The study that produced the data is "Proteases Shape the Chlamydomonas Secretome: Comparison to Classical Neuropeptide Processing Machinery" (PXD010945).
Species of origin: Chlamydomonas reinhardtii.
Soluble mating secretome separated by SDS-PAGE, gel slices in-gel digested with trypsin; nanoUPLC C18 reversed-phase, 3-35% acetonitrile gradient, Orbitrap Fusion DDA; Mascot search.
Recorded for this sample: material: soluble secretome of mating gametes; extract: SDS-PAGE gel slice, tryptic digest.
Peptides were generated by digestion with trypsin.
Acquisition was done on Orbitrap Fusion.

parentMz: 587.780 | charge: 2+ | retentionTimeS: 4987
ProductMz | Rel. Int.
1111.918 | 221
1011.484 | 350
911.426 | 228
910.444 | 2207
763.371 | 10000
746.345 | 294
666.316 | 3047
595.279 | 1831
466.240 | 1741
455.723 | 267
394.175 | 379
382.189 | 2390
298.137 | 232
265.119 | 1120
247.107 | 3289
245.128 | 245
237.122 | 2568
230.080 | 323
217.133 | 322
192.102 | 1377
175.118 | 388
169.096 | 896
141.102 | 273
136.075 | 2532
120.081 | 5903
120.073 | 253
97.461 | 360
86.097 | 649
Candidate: YTFPAEGSFR
Posterior probability: 0.99
Molecular formula: C55H75N13O16; Calculated mass: 1173.5455 Da; Matched intensity: 92%; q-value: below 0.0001; Precursor neutral mass: 1173.545 Da; Order not shown by the fragments: G7-F9
Identified fragments:
120.081 imm(F)
136.075 imm(Y)
141.102 int(PA-CO)
169.096 int(PA)
175.118 y1
217.133 int(FP-CO)
237.122 a2
245.128 int(FP)
247.107 b2-H2O
265.119 b2
298.137 int(PAE)
382.189 y7 2+
394.175 b3-H2O
455.723 y8 2+
466.240 y4
595.279 y5
666.316 y6
746.345 y7-NH3
763.371 y7
910.444 y8
1011.484 y9